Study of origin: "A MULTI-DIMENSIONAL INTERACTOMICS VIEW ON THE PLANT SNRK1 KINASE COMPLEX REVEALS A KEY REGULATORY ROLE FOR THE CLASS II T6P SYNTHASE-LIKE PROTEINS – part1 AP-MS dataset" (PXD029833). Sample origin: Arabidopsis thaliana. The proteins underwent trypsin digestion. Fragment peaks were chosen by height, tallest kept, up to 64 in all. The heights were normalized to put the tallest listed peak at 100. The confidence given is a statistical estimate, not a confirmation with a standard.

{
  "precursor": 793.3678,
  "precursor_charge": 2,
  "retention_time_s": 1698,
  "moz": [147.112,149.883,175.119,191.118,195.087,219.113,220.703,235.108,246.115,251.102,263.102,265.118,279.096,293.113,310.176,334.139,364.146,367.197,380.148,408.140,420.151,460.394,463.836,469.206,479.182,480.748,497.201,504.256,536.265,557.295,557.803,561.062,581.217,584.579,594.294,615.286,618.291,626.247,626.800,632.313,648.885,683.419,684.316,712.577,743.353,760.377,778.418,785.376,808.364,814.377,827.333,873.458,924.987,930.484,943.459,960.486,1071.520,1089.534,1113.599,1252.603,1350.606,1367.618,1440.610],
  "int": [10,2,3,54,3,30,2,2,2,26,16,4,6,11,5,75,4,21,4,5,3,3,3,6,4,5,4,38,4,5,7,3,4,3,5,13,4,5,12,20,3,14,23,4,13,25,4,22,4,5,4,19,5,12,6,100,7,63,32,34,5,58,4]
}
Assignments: 147.112 y1 | 310.176 y2 | 367.197 y3 | 504.256 y4 | 632.313 y5 | 760.377 y6 | 873.458 y7 | 960.486 y8 | 480.748 y8++ | 1089.534 y9 | 1252.603 y10 | 626.800 y10++ | 1367.618 y11 | 684.316 y11++ | 219.113 b2 | 334.139 b3 | 497.201 b4 | 626.247 b5 | 615.286 y5-NH3 | 743.353 y6-NH3 | 943.459 y8-NH3 | 1071.520 y9-H2O | 536.265 y9-H2O++ | 618.291 y10-NH3++ | 1350.606 y11-NH3 | 191.118 a2 | 469.206 a4 | 195.087 internal HG | 235.108 internal FD-CO | 251.102 internal DY-CO | 263.102 internal FD | 265.118 internal YE-CO | 279.096 internal DY | 293.113 internal YE | 380.148 internal YES | 408.140 internal DYE
Candidate: AFDYESLQQHGYK
Estimated probability: 99%
Competing matches: none
Mods: none; Formula: C72H100N18O23; Calculated monoisotopic mass: 1584.7209 Da; Explained intensity: 82%; Backbone bonds with an ion: 11 of 12; Residues whose order the peaks leave open: A1-F2